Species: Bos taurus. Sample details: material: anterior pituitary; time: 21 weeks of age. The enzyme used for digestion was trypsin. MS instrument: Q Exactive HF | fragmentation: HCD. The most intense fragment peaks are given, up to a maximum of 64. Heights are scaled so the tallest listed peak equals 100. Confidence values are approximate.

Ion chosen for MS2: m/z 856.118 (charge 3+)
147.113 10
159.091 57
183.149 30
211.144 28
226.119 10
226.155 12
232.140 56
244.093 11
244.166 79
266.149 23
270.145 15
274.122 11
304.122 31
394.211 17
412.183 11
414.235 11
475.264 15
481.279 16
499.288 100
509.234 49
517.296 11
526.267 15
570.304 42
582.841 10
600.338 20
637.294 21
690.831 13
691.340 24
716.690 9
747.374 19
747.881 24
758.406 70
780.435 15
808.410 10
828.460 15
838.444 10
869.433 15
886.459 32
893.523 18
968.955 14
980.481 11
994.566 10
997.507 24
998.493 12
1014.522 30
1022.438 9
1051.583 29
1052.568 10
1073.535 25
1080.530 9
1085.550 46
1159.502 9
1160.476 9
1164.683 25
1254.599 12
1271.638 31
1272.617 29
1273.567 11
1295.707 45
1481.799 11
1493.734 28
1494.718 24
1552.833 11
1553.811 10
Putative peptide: TRSPQPLLTGLMWAQQGTTPGTPK
Probability: 0.99
PTMs: none
Elemental formula: C113H184N32O34S
Share of listed intensity explained: 58%
Backbone bonds with an ion: 15 of 23
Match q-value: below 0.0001
Protein match: Mannosyl-oligosaccharide glucosidase (MOGS, A0A3Q1M9D9)
Protein's organism: Bos taurus
Residues the ladder does not order: T1-Q5, P6-L7, G17-T18, P20-T22
Ion assignments:
147.113: y1
159.091: imm. W
183.149: internal PL-CO
211.144: internal PL
226.119: internal PQ
226.155: y2-H2O
244.166: y2
481.279: y5-H2O
499.288: y5
517.296: b10-H2O^2+
570.304: b5
582.841: b11^2+
600.338: y6
758.406: y8
780.435: b7
869.433: y9-NH3
886.459: y9
893.523: b8
994.566: b9
997.507: y10-NH3
1014.522: y10
1051.583: b10
1085.550: y11
1164.683: b11
1254.599: y12-NH3
1271.638: y12
1295.707: b12
1481.799: b13
1552.833: b14